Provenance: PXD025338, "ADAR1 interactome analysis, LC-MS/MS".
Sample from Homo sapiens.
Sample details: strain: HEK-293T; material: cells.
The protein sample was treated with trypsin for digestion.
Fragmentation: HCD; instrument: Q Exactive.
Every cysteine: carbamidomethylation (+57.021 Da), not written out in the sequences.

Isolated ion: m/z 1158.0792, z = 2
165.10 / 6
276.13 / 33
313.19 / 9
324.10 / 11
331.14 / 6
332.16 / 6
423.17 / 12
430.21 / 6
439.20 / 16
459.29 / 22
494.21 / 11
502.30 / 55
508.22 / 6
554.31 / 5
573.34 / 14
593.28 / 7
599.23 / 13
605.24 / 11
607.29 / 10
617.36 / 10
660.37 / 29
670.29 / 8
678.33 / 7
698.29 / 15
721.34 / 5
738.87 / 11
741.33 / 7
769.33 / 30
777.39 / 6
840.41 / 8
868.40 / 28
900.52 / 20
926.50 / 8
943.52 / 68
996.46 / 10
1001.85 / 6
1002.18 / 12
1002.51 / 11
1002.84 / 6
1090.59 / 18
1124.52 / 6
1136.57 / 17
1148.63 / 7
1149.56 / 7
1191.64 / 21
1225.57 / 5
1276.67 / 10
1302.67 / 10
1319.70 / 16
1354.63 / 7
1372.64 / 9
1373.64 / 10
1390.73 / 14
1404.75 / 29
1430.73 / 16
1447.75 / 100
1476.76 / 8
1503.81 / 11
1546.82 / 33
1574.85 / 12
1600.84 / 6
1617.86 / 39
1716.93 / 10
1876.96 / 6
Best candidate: FQYCVAVGAQTFPSVSAPSK[+43.0058]K (0.90)
Modified residues: carbamylation on K20 | Precursor error: +1.0 ppm | Intensity explained: 72% | Residues the ladder does not order: F1-Q2, P13-V15, P18-K21
Fragment matches:
* 276.13 = b2
* 324.10 = internal YC
* 331.14 = internal CVA
* 332.16 = internal FPS
* 423.17 = internal YCV
* 430.21 = internal CVAV
* 439.20 = b3
* 494.21 = internal YCVA
* 502.30 = y4
* 573.34 = y5
* 599.23 = b4
* 660.37 = y6
* 698.29 = b5
* 769.33 = b6
* 840.41 = a7
* 868.40 = b7
* 926.50 = y9-NH3
* 943.52 = y9
* 996.46 = b9
* 1090.59 = y10
* 1124.52 = b10
* 1149.56 = p-NH3++
* 1191.64 = y11
* 1225.57 = b11
* 1302.67 = y12-NH3
* 1319.70 = y12
* 1354.63 = b12-H2O
* 1372.64 = b12
* 1373.64 = b12 13C
* 1390.73 = y13
* 1430.73 = y14-NH3
* 1447.75 = y14
* 1546.82 = y15
* 1600.84 = y16-NH3
* 1617.86 = y16
* 1716.93 = y17
* 1876.96 = y18